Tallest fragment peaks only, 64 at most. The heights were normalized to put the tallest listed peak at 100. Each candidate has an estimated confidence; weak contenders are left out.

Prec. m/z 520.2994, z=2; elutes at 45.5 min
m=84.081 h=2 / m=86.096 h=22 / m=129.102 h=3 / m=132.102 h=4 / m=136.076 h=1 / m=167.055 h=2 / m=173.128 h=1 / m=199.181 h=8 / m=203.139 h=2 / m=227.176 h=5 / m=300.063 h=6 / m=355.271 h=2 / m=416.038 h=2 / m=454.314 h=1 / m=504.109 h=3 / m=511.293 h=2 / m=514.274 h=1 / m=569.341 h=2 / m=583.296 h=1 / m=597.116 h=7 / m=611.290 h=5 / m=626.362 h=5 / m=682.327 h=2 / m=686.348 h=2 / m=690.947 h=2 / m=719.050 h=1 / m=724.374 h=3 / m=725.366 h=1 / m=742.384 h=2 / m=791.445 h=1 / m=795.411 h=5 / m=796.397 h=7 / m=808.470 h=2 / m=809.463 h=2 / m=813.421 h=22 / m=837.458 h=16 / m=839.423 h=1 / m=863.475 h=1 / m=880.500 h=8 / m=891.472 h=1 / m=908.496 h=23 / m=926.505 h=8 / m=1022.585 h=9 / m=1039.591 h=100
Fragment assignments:
  132.102 y1 +L
  203.139 y2 +A
  742.384 y7
  813.421 y8 +A
  926.505 y9 +L
  227.176 b2 +IL
  454.314 b4 +AR
  569.341 b5 +D
  626.362 b6 +G
  837.458 b8 +PN
  908.496 b9 +A
  724.374 y7-H2O
  795.411 y8-H2O
  796.397 y8-NH3
  891.472 b9-NH3
  199.181 a2
  809.463 a8
  880.500 a9
  511.293 precursor-H2O++
  1039.591 precursor
  86.096 imm L/I
Interpretation: ILARDGPNAL
Assignment confidence: 99%
Close rivals: none
Formula: C45H78N14O14
Precursor error: +2.0 ppm
Explained intensity: 80%
Cleavages seen: 8 of 9
Order not fixed by the main ion series: P7-N8

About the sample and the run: The biological source of the sample is Homo sapiens. Conditions of this sample: run type: fraction series; strain: SK-N-MC expressing HLA-A*02:01; material: cells; health: Ewing sarcoma; treatment: untreated; extract: HLA class I peptides (bb7.2 immunoprecipitation); fraction: 6. Digestion protocol: none (no protease). These spectra were measured on Orbitrap Fusion.